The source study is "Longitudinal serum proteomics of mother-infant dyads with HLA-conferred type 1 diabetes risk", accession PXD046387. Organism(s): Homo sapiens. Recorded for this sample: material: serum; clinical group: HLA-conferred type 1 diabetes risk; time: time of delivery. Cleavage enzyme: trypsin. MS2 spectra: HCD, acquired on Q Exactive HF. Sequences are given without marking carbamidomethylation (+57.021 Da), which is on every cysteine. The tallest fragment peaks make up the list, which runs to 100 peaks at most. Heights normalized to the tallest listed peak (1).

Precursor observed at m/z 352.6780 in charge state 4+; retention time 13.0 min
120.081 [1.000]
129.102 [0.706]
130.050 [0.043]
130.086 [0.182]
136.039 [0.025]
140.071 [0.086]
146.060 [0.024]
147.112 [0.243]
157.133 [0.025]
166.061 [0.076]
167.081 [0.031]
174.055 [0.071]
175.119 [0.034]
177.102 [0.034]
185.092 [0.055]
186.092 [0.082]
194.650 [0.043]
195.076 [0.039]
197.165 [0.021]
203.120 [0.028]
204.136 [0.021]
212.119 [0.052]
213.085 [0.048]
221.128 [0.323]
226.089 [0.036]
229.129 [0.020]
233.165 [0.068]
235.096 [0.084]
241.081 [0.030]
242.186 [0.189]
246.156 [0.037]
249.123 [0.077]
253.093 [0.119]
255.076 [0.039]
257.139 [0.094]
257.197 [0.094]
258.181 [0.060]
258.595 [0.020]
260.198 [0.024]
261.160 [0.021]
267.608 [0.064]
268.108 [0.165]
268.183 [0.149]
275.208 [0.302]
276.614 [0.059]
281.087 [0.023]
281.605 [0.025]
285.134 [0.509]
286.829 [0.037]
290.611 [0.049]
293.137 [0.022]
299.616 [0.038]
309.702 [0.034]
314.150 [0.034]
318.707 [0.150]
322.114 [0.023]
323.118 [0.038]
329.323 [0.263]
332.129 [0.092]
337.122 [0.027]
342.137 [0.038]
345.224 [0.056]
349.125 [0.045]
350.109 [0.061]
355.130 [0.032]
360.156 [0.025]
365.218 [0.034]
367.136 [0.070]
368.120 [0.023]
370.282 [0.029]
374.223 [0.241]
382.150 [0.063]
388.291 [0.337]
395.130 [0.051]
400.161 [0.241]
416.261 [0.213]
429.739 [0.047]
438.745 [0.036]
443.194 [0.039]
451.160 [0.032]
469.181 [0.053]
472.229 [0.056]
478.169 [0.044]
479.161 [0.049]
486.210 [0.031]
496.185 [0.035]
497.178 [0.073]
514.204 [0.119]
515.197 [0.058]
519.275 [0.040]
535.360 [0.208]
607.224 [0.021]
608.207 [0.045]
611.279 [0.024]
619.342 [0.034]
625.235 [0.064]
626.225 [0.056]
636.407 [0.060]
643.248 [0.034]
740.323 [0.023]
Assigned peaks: immonium F at 120.081, y1-H2O+ at 129.102, y1-NH3+ at 130.086, y1+ at 147.112, y3++ at 194.650, internal TF-CO at 221.128, internal FL-CO at 233.165, internal LK at 242.186, internal TF at 249.123, internal HD at 253.093, a2+ at 257.139, y2-H2O+ at 257.197, y2-NH3+ at 258.181, internal FL at 261.160, y4++ at 268.183, y2+ at 275.208, b2+ at 285.134, y5-H2O++ at 309.702, y5++ at 318.707, internal HDN at 367.136, y3-H2O+ at 370.282, y6-H2O++ at 374.223, b3-H2O+ at 382.150, y3+ at 388.291, b3+ at 400.161, y7-H2O++ at 438.745, a4+ at 486.210, b4-NH3+ at 497.178, b4+ at 514.204, y4+ at 535.360, b5-H2O+ at 625.235, b5-NH3+ at 626.225, y5+ at 636.407, b5+ at 643.248
Call: FHDNEETFLKK
ID confidence: 99%
PTMs: none | Intensity explained: 65% | Backbone bonds with an ion: 9 of 10 | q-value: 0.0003 | Species: Homo sapiens | Stretches of unproven order: F1-H2